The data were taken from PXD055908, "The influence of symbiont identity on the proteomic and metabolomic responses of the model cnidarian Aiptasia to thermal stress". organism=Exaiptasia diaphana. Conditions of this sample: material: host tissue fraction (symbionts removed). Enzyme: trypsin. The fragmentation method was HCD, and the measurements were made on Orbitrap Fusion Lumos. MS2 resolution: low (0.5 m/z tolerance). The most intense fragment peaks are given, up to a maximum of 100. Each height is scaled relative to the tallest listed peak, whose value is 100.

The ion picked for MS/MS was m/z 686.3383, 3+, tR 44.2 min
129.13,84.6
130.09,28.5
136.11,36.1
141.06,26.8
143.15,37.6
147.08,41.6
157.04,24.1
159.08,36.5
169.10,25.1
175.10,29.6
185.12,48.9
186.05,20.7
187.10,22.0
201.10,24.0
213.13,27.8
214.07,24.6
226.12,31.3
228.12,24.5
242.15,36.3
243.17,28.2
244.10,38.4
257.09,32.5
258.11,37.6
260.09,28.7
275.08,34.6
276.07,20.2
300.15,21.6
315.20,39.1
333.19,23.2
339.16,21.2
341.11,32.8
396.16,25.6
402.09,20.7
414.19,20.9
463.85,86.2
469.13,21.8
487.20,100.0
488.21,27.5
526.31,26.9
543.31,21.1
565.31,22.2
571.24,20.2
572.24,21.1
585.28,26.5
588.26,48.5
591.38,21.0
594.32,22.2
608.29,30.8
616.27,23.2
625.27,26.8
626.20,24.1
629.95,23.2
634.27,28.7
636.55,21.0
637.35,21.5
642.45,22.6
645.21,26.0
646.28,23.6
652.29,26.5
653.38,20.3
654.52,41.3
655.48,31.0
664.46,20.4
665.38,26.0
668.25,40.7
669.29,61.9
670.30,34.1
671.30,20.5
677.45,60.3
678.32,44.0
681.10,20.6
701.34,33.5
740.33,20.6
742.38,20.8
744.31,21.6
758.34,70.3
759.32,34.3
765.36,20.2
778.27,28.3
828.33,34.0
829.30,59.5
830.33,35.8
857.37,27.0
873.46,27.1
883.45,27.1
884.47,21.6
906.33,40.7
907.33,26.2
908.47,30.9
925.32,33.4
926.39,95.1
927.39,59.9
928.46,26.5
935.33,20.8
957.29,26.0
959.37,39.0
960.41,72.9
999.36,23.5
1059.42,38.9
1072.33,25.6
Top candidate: IVQQGVC(+57.02)DGSSPAGLTPDQK
How sure: 99%
Mods: carbamidomethylation on C7
Theoretical neutral mass: 2055.9895 Da
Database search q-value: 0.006
From protein: Uncharacterized protein (A0A913YVM3)
Position in protein: 537-556
Species: Exaiptasia diaphana
Measured neutral mass: 2055.993 Da
Fragment ions: 147.08 y1 +K | 275.08 y2 +Q | 487.20 y4 +PD | 244.10 y4^2 | 588.26 y5 +T | 701.34 y6 +L | 758.34 y7 +G | 829.30 y8 +A | 926.39 y9 +P | 463.85 y9^2 | 213.13 b2 +IV | 341.11 b3 +Q | 526.31 b5 +QG | 625.27 b6 +V | 257.09 y2-18 | 571.24 y5-17 | 740.33 y7-18 | 185.12 a2 | 469.13 b4 or y4-18 | 488.21 y4 13C | 759.32 y7 13C | 830.33 y8 13C | 927.39 y9 13C